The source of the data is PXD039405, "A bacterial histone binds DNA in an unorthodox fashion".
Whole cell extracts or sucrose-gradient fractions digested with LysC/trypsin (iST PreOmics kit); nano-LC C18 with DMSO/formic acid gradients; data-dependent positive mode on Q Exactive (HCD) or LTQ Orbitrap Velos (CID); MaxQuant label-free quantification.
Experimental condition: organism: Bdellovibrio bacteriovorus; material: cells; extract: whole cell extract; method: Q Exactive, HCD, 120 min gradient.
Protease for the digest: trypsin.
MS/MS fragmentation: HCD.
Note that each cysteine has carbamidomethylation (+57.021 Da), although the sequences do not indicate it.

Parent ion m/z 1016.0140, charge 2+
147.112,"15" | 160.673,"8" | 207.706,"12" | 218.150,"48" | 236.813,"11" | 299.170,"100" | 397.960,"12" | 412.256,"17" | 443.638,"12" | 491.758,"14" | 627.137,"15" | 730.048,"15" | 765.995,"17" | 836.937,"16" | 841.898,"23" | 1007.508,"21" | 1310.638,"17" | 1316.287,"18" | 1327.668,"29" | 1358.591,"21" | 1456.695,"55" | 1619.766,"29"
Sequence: IGQIYEGTTNMQLQTIAK and a sodium ion in place of a proton (+21.982 Da), position not fixed by the fragments
Match probability: 0.40
Peak annotations:
mz,ion
147.11,y1
218.15,y2
299.17,b3
412.26,b4
1007.51,precursor-NH3++
1358.59,b12
1456.70,y13
1619.77,y14